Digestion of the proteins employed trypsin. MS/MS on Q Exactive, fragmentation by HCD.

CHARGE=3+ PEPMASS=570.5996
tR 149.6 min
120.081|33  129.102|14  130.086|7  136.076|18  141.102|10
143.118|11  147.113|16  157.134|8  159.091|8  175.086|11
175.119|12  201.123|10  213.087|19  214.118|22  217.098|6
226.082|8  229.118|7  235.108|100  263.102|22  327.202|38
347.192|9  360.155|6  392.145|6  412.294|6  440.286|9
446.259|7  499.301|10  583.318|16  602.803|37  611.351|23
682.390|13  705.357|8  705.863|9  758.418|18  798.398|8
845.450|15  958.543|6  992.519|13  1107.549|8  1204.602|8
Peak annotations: y1 +K at 147.113 | y3 +AE at 347.192 | y4 +V at 446.259 | y5 +H at 583.318 | y6 +V at 682.390 | y7 +Y at 845.450 | y8 +F at 992.519 | y9 +D at 1107.549 | y10 +P at 1204.602 | y10++ at 602.803 | b2 +DF at 263.102 | b3 +E at 392.145 | y1-H2O at 129.102 | y1-NH3 at 130.086 | a2 at 235.108 | PD internal at 213.087 | PDF internal at 360.155 | imm F at 120.081 | imm Y at 136.076
Ranked matches:
#1 DFENPDFYVHVAEK [99%]
Share of listed intensity explained: 60%
Bonds covered: 11 of 13
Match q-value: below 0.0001
Observed mass: 1708.777 Da
Stretches of unproven order: D1-F2, A12-E13